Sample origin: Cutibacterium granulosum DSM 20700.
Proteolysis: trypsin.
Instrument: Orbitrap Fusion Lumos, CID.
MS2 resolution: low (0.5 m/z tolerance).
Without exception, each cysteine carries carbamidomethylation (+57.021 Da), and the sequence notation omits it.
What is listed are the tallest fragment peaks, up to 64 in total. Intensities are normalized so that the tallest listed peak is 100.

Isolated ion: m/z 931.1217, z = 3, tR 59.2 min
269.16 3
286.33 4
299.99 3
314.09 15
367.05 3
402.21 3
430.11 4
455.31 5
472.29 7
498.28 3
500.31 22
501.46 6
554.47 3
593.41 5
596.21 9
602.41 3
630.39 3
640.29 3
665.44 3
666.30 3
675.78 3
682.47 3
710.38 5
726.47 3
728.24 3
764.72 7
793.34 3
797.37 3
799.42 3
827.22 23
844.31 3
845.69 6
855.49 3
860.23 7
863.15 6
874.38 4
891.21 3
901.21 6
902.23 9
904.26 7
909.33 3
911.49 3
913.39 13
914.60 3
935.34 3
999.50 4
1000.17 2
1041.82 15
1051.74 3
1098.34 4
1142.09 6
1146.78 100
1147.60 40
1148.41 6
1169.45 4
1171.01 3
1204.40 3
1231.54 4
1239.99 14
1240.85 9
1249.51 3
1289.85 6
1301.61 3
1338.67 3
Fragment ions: 1041.82: y20++, 1146.78: y22++, 1239.99: y23++, 827.22: y23+++, 1338.67: y25++, 314.09: b3, 500.31: b4, 710.38: b6, 1231.54: b11, 799.42: b15++, 501.46: b4 iso1
Peptide: DVVWPLPDATHVLPGHGGSTQMGYEK [90%]
Modified residues: none; Precursor error: -0.1 ppm; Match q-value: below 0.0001; Neutral mass: 2790.343 Da; Stretches of unproven order: P5-L6, P7-H11, V12-G15, H16-K26